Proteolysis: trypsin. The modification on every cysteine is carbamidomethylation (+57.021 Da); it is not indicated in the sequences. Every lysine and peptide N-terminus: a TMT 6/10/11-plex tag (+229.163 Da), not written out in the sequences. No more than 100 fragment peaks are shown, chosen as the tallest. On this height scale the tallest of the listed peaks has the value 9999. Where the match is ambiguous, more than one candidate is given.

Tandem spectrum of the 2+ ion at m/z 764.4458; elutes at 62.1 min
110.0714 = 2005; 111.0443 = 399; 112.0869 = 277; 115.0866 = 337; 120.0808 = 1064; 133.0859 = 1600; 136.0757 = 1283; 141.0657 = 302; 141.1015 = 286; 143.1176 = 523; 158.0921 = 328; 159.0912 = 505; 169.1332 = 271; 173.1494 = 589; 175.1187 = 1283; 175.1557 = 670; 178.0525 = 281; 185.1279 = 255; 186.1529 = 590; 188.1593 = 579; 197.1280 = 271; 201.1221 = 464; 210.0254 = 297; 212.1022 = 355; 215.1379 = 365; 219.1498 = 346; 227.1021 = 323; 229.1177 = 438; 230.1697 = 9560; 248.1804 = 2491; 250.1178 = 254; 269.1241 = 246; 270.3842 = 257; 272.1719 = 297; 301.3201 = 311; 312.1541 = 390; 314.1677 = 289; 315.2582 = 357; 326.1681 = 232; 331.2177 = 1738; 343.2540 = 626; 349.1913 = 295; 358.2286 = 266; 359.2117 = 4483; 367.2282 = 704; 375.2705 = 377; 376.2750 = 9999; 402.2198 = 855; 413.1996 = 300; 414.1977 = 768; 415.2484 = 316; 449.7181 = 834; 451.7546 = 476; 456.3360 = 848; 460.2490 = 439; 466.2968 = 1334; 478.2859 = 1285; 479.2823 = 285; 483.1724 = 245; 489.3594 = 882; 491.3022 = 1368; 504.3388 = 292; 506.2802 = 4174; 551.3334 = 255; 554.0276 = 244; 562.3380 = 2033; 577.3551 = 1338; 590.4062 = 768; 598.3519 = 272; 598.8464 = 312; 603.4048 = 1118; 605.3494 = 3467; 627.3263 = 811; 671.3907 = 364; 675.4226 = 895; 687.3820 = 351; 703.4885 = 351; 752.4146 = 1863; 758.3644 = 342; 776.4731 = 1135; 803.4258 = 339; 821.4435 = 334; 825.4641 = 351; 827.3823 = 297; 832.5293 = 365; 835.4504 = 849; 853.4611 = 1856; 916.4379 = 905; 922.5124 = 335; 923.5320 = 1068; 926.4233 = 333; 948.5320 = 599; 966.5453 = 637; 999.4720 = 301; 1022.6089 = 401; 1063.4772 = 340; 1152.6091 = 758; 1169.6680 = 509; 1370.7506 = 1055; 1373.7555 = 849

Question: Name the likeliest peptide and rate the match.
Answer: EFVFTIADK (secure)

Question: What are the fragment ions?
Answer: 376.2750 is y1; 230.1697 is tag ion; 359.2117 is b1; 506.2802 is b2; 605.3494 is b3; 562.3380 is y3; 752.4146 is b4; 853.4611 is b5; 331.2177 is a1; 491.3022 is y2; 577.3551 is a3; 478.2859 is a2; 776.4731 is y5; 923.5320 is y6; 120.0808 is immonium F; 675.4226 is y4; 835.4504 is b5-H2O; 1152.6091 is b8; 966.5453 is b6; 948.5320 is b6-H2O; 1169.6680 is y8; 1022.6089 is y7; 215.1379 is internal TI; 825.4641 is a5; 197.1280 is internal TI-H2O; 185.1279 is internal IA

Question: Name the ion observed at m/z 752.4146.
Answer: What appears at m/z 752.4146 is b4, namely the first 4 residues (EFVF), charge 1+.

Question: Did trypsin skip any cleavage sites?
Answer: No missed sites.